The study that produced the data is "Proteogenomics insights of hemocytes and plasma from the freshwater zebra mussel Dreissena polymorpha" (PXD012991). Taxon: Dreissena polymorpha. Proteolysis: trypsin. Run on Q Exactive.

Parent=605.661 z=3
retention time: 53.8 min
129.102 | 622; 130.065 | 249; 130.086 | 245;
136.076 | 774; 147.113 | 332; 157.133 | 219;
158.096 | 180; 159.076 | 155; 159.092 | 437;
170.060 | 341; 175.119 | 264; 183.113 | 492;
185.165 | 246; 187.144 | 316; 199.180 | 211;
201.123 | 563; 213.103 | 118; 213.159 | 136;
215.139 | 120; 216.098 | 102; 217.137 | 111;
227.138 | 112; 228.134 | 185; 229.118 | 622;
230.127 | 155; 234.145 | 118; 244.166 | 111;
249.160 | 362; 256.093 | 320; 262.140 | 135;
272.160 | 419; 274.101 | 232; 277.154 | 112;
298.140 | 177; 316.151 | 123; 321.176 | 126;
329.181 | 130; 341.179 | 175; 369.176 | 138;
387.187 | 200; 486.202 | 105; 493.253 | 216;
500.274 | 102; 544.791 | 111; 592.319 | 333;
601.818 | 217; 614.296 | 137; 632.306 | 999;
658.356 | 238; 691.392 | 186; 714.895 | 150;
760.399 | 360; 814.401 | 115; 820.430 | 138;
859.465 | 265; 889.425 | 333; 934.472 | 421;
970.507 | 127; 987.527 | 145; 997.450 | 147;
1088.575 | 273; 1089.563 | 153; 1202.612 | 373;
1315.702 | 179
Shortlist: {"LDSALLNTQVKPC[Carbamidomethyl]LDK": 0.99}
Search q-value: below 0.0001
Observed mass: 1813.961 Da
Residues whose order the peaks leave open: L1-D2, P12-L14
Peak identities: 147.113: y(1)+, 262.140: y(2)+, 632.306: y(5)+, 760.399: y(6)+, 859.465: y(7)+, 987.527: y(8)+, 1088.575: y(9)+, 544.791: y(9)++, 1202.612: y(10)+, 601.818: y(10)++, 1315.702: y(11)+, 658.356: y(11)++, 714.895: y(12)++, 229.118: b(2)+, 316.151: b(3)+, 387.187: b(4)+, 500.274: b(5)+, 129.102: y(1)-H2O+, 130.086: y(1)-NH3+, 614.296: y(5)-H2O+, 970.507: y(8)-NH3+, 298.140: b(3)-H2O+, 369.176: b(4)-H2O+, 201.123: a(2)+, 256.093: int(DSA-H2O), 272.160: int(SAL), 274.101: int(DSA), 329.181: int(LNT), 486.202: int(PC[Carbamidomethyl]LD)